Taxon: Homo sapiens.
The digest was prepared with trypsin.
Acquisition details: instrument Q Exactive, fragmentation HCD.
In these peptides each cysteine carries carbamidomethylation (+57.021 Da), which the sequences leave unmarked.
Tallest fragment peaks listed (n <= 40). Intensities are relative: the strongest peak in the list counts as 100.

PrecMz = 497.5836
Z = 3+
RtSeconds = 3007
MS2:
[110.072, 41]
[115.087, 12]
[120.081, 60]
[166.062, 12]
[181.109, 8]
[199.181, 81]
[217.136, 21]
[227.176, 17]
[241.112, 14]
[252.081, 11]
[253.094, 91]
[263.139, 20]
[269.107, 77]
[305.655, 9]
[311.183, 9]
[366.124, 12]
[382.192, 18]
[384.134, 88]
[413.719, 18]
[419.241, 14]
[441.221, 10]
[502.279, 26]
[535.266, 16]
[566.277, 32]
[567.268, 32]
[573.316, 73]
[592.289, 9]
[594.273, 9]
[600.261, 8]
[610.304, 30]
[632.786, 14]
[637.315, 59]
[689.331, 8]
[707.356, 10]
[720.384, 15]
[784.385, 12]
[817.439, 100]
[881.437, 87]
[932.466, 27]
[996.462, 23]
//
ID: IIMHDPFAM(ox)RPF [high, 99%]
Precursor mass error: +5.3 ppm | Backbone bonds with an ion: 10 of 11 | Residues the ladder does not order: P11-F12
Peak identities: 110.072 (immonium H), 120.081 (immonium F), 199.181 (a2), 227.176 (b2), 241.112 (int(MH-CO)), 253.094 (int(HD)), 263.139 (y2), 269.107 (int(MH)), 305.655 (b5(2+)), 382.192 (int(IMH)), 384.134 (int(MHD)), 419.241 (y3), 441.221 (y7(2+)), 502.279 (y4-CH4SO), 535.266 (y9-CH4SO(2+)), 566.277 (y4), 567.268 (y9(2+)), 573.316 (y5-CH4SO), 592.289 (b5-H2O), 610.304 (b5), 632.786 (y10(2+)), 637.315 (y5), 689.331 (y11(2+)), 707.356 (b6), 720.384 (y6-CH4SO), 784.385 (y6), 817.439 (y7-CH4SO), 881.437 (y7), 932.466 (y8-CH4SO), 996.462 (y8)